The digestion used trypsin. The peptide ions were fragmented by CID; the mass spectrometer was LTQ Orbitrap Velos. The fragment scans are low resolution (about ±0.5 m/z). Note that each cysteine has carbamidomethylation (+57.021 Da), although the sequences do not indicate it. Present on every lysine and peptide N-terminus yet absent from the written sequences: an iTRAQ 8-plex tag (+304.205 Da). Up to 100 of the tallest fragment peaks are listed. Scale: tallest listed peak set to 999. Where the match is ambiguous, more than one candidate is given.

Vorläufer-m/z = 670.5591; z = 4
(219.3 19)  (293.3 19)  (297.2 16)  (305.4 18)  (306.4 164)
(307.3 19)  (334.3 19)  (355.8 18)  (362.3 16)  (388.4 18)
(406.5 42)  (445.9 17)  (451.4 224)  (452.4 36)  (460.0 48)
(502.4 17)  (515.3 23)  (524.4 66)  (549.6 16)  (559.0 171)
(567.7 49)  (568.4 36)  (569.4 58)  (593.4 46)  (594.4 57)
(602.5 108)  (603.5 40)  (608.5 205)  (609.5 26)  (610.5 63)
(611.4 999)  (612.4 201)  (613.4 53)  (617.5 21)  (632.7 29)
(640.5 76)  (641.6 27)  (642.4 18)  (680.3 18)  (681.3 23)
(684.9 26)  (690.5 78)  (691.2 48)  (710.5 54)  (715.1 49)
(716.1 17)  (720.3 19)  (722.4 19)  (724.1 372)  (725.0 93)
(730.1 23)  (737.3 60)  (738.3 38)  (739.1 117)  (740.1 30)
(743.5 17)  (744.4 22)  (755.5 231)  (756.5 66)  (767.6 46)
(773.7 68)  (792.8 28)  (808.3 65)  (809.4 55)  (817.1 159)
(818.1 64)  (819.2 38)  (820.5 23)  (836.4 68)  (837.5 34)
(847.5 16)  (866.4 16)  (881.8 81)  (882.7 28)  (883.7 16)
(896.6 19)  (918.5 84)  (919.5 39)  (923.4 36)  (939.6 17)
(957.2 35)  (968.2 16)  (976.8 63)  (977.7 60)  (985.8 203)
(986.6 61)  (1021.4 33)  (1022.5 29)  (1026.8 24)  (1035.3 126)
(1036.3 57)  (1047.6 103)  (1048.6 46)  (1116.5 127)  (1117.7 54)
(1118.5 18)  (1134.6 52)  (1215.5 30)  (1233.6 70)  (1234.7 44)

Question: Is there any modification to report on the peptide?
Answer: Yes. Modification list: oxidation on M12.

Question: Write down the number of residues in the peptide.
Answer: It contains 17 residues.

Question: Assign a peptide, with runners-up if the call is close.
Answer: TYADYESVNECM[Oxidation]EGVCK
Confidence in the match: very strong, 99%

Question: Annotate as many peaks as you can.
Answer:
m/z 611.4: y2
m/z 724.1: y9++
m/z 755.5: b4
m/z 451.4: y1
m/z 608.5: b8-H2O++
m/z 985.8: b14++
m/z 306.4: y2++
m/z 817.1: y11++
m/z 1116.5: b7-H2O
m/z 1035.3: b15++
m/z 739.1: b10++
m/z 602.5: y7++
m/z 1047.6: b6
m/z 918.5: b5
m/z 881.8: y12++
m/z 640.5: b3
m/z 1233.6: b8
m/z 756.5: b4 13C
m/z 569.4: b2
m/z 594.4: y2-NH3
m/z 710.5: y3
m/z 1117.7: b7-H2O 13C
m/z 1134.6: b7
m/z 767.6: y4
m/z 1048.6: b6 13C
m/z 1234.7: b8 13C
m/z 406.5: b1
m/z 919.5: b5 13C
m/z 452.4: y1 13C
m/z 641.6: b3 13C
m/z 617.5: b8++

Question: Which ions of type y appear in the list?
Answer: y1, y2, y3, y4, y7, y9, y11 and y12.

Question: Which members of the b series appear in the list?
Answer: b1, b2, b3, b4, b5, b6, b7, b8, b10, b14 and b15.